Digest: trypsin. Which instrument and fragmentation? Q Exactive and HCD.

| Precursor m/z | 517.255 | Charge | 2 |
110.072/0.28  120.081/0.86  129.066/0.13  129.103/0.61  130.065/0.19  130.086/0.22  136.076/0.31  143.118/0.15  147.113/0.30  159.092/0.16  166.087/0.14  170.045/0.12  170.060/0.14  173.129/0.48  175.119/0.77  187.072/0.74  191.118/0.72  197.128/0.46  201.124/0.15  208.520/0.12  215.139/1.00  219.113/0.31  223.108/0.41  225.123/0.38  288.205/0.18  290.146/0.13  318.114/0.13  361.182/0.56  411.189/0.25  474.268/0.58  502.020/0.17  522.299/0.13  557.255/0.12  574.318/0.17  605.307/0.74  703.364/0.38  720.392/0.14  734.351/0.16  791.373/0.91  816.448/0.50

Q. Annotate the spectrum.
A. 175.119 y1, 215.139 a2, 225.123 b2-H2O, 290.146 y2, 318.114 internal GEM, 361.182 y3, 411.189 b4-H2O, 474.268 y4, 605.307 y5, 734.351 y6, 791.373 y7

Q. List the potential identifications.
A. ELGEMLADR (0.99)

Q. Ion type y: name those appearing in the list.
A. y1, y2, y3, y4, y5, y6 and y7.

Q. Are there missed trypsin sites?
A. It has none.